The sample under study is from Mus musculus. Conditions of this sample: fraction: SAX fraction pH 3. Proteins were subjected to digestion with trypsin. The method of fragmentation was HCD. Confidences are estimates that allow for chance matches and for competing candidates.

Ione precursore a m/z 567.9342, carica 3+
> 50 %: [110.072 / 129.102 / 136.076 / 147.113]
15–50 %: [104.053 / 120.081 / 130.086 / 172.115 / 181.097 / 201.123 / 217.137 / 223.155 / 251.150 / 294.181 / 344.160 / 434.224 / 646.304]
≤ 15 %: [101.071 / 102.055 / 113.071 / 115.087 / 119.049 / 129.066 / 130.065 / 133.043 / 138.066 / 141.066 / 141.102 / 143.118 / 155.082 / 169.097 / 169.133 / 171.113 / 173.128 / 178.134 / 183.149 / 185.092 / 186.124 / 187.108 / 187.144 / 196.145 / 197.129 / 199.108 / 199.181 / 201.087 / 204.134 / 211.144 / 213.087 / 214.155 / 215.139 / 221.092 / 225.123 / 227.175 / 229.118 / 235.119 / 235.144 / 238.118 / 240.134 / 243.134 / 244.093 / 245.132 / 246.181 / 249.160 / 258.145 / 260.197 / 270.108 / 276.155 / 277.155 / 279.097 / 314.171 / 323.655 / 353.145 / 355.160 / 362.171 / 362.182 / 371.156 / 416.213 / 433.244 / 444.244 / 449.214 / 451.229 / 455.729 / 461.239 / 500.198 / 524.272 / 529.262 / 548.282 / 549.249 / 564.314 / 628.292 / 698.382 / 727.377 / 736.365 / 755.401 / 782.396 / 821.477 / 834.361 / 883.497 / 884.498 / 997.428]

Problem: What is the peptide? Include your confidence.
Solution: MLPTYVYGMPDGTEK
Posterior probability: 0.99
Could also be: none in contention

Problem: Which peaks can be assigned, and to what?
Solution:
y1 147.113
y2 276.155
y4 434.224
y5 549.249
y6 646.304
y6++ 323.655
y8 834.361
y9 997.428
b2 245.132
y1-H2O 129.102
y1-NH3 130.086
y2-H2O 258.145
y4-H2O 416.213
y6-H2O 628.292
a2 217.137
internal PDG 270.108
internal PTY-H2O 344.160
internal PTY 362.171
internal PDGT 371.156
internal PTYV 461.239
internal PDGTE 500.198
imm E 102.055
imm M 104.053
imm Y 136.076

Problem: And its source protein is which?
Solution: Hexokinase HKDC1 (Hkdc1, Q91W97), residues 511 to 525.

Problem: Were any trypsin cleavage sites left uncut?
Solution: There are none.

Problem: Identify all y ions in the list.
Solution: y1, y2, y4, y5, y6, y8 and y9.

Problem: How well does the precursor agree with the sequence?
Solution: The calculated m/z is 567.9336, so the error is +1.1 ppm.